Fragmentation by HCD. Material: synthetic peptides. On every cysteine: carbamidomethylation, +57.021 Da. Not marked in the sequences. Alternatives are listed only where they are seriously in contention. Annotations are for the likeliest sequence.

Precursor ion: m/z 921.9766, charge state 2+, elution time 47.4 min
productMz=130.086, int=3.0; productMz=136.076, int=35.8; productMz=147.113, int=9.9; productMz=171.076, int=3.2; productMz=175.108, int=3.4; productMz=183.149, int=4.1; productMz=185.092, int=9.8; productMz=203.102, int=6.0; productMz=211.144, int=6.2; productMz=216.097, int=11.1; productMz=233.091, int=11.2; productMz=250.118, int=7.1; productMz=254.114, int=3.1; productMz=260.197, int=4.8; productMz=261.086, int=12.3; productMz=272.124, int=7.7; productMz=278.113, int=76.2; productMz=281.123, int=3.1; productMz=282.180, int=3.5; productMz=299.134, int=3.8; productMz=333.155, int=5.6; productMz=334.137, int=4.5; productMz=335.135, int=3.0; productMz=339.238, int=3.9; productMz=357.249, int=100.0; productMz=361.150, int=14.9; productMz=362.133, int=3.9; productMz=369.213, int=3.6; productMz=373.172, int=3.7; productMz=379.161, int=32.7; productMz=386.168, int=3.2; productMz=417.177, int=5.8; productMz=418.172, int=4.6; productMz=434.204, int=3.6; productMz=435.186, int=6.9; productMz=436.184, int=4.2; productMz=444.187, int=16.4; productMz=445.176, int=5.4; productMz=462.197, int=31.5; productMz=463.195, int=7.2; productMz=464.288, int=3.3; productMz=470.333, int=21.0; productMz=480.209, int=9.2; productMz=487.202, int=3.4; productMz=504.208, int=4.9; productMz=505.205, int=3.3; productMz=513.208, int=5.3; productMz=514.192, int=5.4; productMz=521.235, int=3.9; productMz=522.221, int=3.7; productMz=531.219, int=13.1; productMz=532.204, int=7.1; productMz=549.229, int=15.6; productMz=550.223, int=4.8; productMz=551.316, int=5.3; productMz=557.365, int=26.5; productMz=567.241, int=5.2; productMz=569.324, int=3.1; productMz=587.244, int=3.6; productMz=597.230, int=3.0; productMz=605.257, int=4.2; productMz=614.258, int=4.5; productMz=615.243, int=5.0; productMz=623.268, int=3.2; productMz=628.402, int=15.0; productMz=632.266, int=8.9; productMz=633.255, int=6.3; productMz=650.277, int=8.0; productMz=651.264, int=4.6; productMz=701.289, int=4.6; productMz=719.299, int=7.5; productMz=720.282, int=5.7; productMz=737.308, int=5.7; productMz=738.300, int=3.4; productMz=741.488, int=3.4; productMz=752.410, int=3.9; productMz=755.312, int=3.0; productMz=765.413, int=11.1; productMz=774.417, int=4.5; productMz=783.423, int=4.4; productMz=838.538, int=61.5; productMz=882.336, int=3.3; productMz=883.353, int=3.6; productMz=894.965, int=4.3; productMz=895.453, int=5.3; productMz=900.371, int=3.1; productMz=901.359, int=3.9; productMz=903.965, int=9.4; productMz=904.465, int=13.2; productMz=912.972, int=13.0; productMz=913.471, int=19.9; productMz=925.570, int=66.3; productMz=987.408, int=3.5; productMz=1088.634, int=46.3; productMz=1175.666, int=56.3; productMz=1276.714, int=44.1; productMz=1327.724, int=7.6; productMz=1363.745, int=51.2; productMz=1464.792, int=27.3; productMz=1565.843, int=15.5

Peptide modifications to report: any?
No, none.

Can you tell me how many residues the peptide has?
Residue count: 17.

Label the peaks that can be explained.
357.249: y3
278.113: b2
925.570: y9
838.538: y8
1175.666: y11
1363.745: y13
1088.634: y10
1276.714: y12
136.076: Y immonium
379.161: b3
462.197: b4-H2O
1464.792: y14
557.365: y5
470.333: y4
913.471: prec-NH3²⁺
549.229: b5-H2O
1565.843: y15
628.402: y6
361.150: b3-H2O
912.972: prec-H2O²⁺
261.086: b2-NH3
216.097: internal NT
147.113: y1
185.092: internal SP
480.209: b4
650.277: b6-H2O
250.118: a2
435.186: internal SYSP
211.144: internal PL
203.102: internal TT
737.308: b7-H2O
567.241: b5
260.197: y2
651.264: b6-NH3
774.417: y15-H2O²⁺
783.423: y15²⁺
183.149: internal PL-CO
339.238: y3-H2O
362.133: b3-NH3
901.359: b8-NH3
369.213: internal SPLA
987.408: b9-H2O
282.180: internal PLA
738.300: b7-NH3
175.108: internal TT-CO
741.488: y7
900.371: b8-H2O
130.086: y1-NH3

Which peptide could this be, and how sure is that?
YNTTSTSYSPLASLPLK (confidence 99%)